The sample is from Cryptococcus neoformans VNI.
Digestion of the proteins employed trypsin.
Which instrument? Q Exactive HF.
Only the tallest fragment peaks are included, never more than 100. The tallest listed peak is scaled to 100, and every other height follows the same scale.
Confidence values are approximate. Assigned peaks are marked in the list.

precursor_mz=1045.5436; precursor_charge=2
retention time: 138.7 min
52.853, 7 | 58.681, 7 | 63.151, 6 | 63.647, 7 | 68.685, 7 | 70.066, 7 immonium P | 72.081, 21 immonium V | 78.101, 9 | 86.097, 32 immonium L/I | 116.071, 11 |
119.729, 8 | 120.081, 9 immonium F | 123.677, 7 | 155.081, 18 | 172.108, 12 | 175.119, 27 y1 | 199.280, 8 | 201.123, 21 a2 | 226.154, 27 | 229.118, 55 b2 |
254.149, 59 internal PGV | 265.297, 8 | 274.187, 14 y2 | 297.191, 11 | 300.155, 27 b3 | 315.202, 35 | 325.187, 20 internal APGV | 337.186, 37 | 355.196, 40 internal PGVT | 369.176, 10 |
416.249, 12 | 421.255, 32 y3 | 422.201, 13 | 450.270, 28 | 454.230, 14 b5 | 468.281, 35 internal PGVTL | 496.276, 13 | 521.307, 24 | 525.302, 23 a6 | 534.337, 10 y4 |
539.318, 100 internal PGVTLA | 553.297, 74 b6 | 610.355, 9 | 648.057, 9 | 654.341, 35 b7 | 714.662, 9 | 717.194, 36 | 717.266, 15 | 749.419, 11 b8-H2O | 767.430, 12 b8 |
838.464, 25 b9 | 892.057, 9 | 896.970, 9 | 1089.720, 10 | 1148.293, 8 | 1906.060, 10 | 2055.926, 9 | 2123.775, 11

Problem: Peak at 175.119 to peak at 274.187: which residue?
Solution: The gap amounts to 99.068; the matching residue is valine (V) at residue mass 99.068.

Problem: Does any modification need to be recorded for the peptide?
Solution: No, none.

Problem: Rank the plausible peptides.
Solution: {"DIAPGVTLAPSMSNMALFVR": "secure"}

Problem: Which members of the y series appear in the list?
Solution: y1, y2, y3 and y4.

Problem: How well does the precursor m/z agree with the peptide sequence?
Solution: m/z calculated: 1045.5423. Resulting error: +1.3 ppm.